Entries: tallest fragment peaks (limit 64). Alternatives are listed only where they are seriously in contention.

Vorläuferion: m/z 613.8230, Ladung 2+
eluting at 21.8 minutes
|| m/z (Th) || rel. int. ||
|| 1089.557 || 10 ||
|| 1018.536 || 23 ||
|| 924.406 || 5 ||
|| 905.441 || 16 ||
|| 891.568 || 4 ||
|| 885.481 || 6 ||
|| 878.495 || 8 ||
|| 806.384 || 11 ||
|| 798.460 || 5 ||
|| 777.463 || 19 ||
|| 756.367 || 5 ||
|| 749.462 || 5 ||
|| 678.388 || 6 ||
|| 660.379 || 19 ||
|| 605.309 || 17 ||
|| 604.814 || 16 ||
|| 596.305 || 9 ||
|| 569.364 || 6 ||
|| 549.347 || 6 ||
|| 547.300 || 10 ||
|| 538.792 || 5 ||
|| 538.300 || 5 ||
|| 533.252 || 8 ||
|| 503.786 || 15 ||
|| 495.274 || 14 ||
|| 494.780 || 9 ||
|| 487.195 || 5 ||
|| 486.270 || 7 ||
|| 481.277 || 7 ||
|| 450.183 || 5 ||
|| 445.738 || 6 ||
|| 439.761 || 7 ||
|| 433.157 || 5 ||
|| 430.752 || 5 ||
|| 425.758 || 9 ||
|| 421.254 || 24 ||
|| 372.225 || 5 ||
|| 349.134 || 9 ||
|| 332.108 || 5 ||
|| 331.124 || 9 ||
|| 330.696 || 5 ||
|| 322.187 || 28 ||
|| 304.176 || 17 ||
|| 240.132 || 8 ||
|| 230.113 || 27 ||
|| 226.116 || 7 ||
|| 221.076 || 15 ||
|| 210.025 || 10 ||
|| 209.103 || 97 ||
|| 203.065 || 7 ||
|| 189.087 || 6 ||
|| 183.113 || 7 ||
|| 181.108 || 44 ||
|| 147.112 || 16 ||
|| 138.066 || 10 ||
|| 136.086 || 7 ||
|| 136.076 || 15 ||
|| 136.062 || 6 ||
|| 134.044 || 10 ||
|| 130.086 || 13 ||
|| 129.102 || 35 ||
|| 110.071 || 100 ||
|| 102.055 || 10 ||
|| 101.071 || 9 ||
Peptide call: HAIVKEVTQSD - firm
Mods: none
Precursor mass error: +1.0 ppm
Share of listed intensity explained: 74%
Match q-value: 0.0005
Protein match: Neurofilament medium polypeptide (NEFM, P07197)
Protein's organism: Homo sapiens
Residues whose order the peaks leave open: none
Peak assignments:
101.071 → immonium Q
102.055 → immonium E
110.071 → immonium H
134.044 → y1
181.108 → a2
203.065 → y2-18
209.103 → b2
221.076 → y2
230.113 → int(TQ)
304.176 → b3-18
322.187 → b3
330.696 → b6-18^2+
331.124 → y3-18
332.108 → y3-17
349.134 → y3
421.254 → b4
430.752 → b8-18^2+
433.157 → y4-17
439.761 → b8^2+
450.183 → y4
494.780 → b9-18^2+
495.274 → b9-17^2+
503.786 → b9^2+
538.300 → b10-18^2+
538.792 → b10-17^2+
547.300 → b10^2+
549.347 → b5
604.814 → precursor-18^2+
605.309 → precursor-17^2+
660.379 → b6-18
678.388 → b6
749.462 → a7
777.463 → b7
806.384 → y7
878.495 → b8
905.441 → y8
1018.536 → y9
1089.557 → y10

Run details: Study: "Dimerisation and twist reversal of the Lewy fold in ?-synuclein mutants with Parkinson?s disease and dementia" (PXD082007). Sample from Homo sapiens. Proteolysis was carried out with trypsin. The data were collected using HCD fragmentation.